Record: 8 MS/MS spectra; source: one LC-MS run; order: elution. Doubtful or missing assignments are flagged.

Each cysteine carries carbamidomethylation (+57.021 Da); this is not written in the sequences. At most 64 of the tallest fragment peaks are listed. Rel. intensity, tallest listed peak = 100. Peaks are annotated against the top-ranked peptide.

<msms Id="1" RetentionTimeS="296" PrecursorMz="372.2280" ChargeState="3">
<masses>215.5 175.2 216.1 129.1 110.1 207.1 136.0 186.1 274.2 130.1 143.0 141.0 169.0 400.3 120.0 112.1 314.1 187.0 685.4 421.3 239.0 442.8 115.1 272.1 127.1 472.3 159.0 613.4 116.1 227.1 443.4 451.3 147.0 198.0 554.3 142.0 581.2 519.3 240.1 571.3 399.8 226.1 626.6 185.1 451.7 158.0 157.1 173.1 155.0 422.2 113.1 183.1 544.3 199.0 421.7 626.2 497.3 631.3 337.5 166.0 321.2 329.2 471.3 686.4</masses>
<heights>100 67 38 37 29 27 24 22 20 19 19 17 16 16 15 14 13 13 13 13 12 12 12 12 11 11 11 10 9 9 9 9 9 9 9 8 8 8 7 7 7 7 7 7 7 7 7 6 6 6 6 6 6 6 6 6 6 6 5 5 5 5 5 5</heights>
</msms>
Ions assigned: none made
ID: unidentified

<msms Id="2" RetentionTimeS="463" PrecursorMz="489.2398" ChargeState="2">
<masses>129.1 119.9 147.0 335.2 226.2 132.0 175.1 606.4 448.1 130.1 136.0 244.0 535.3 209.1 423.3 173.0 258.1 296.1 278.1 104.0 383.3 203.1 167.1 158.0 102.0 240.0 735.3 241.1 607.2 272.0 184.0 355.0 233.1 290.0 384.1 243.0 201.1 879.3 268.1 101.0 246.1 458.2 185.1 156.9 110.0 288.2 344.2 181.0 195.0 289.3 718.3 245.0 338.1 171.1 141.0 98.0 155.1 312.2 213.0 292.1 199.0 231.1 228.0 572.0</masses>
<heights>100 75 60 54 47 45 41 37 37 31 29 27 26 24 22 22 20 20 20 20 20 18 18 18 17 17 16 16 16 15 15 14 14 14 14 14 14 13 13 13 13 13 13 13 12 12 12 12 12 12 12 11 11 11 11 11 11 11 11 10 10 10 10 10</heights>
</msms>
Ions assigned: 147.0 = y1 | 278.1 = y2 | 335.2 = y3 | 448.1 = y4 | 535.3 = y5 | 268.1 = y5++ | 606.4 = y6 | 735.3 = y7 | 243.0 = b2 | 129.1 = y1-H2O | 718.3 = y7-NH3 | 226.2 = b2-NH3 | 344.2 = a3 | 104.0 = immonium M | 607.2 = y6 iso1
ID: NQEASLGMK
How sure: very strong, 99%
Chemical formula: C39H68N12O15S
Precursor error: +0.3 ppm

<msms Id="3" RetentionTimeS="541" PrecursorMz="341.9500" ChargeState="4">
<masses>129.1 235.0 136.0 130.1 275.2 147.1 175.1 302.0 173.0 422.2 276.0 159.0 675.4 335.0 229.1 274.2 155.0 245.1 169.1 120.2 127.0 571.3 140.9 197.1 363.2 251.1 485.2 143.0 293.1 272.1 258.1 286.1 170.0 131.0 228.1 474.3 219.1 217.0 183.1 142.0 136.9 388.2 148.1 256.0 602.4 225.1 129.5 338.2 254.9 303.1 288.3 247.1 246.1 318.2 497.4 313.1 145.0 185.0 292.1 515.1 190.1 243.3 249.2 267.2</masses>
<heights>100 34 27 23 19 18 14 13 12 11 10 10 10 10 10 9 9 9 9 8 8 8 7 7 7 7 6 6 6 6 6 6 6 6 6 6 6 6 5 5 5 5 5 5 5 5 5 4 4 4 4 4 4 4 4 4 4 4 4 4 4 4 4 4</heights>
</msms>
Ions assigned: 147.1 = y1 | 258.1 = b2 | 571.3 = b4 | 129.1 = y1-H2O
ID: QEK[GG]ALQRLHK
How sure: weak, 60%

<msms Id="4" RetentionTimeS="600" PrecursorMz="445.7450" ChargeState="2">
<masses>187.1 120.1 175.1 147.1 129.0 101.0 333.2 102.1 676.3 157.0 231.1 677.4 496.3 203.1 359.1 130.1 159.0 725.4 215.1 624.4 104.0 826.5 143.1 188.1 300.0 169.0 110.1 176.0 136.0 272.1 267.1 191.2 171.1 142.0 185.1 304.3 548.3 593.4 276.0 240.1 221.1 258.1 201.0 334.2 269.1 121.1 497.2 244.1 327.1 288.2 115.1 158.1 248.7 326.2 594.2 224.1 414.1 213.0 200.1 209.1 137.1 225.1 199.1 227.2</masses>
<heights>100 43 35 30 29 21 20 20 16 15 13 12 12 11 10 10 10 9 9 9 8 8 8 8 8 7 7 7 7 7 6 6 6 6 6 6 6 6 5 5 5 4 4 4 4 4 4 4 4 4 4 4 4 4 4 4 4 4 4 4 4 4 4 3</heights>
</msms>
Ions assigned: 147.1 = y1 | 276.0 = y2 | 333.2 = y3 | 676.3 = y6 | 215.1 = b2 | 129.0 = y1-H2O | 258.1 = y2-H2O | 187.1 = a2
ID: TITELGEK
How sure: strong, 90%
Chemical formula: C38H67N9O15
Precursor error: -0.2 ppm

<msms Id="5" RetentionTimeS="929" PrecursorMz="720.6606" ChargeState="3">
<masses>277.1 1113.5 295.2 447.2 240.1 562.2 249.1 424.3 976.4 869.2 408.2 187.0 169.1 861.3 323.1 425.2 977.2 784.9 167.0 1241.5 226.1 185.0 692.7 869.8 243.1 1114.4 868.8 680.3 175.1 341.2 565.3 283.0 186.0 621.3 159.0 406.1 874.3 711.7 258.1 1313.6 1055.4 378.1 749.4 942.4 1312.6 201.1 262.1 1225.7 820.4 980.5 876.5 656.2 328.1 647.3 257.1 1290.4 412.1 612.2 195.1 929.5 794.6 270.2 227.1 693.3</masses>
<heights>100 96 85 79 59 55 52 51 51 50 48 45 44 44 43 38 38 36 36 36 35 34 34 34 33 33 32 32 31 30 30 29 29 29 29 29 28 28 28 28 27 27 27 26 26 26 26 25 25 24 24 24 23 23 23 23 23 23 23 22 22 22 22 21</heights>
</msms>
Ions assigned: none made
ID: not identified

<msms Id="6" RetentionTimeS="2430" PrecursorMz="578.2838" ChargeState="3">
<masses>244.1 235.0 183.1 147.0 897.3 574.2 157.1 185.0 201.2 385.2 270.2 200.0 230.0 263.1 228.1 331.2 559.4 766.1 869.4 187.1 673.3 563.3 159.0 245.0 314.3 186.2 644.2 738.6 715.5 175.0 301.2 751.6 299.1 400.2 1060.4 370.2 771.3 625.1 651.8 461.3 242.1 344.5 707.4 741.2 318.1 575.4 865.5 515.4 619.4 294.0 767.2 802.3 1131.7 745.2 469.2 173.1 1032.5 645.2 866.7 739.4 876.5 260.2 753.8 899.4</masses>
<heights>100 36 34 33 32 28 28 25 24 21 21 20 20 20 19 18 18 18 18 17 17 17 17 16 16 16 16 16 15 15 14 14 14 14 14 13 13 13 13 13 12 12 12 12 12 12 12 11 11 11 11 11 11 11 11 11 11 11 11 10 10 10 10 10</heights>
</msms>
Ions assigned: 147.0 = y1 | 244.1 = y2 | 574.2 = y5 | 673.3 = y6 | 235.0 = b2 | 619.4 = b5 | 897.3 = b7 | 1060.4 = b8 | 745.2 = b12++ | 469.2 = y4-H2O | 575.4 = y5 iso1
ID: AYLRDFMYVSQDPK
How sure: strong, 90%
Chemical formula: C79H117N19O23S
Precursor error: +0.3 ppm

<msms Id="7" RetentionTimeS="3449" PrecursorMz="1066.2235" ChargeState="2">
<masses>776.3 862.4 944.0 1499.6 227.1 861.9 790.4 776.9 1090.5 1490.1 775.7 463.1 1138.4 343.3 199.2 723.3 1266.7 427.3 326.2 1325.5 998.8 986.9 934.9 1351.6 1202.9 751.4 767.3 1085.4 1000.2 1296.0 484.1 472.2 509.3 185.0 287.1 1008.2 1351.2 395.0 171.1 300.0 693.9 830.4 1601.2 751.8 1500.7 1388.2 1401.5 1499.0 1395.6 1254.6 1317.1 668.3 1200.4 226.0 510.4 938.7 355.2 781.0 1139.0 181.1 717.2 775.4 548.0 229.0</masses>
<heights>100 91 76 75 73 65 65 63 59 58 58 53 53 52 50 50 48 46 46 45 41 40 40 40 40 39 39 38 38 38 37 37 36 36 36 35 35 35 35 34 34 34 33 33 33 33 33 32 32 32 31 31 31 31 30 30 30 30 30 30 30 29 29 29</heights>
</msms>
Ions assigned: none made
ID: no peptide assigned

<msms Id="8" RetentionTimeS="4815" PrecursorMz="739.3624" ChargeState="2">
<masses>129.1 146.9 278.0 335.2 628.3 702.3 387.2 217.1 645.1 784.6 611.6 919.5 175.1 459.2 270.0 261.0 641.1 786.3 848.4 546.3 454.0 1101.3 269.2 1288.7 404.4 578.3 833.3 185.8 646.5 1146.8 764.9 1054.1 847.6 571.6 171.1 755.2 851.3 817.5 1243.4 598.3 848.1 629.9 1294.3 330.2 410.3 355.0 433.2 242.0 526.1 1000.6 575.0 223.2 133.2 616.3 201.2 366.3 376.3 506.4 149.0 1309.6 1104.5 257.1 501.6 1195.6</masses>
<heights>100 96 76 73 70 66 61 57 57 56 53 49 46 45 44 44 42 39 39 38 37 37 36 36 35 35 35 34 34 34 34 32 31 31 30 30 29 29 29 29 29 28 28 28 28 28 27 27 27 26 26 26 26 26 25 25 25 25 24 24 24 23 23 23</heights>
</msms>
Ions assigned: none made
ID: no peptide assigned

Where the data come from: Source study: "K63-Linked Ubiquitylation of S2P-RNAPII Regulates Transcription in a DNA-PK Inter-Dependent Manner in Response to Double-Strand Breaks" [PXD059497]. Sample: Homo sapiens. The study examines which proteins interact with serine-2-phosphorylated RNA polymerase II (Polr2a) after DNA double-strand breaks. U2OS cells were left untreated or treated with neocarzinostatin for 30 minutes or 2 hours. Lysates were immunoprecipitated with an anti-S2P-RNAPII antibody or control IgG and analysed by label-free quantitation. Experimental condition: strain: U2OS; material: cell lysate immunoprecipitate; treatment: neocarzinostatin; time: 2 h; antibody: control IgG; extract: immunoprecipitation, on-bead digestion. Digested with trypsin. Instrument: Orbitrap Fusion Lumos, HCD. Fragment masses are of low resolution, good to about 0.5 m/z.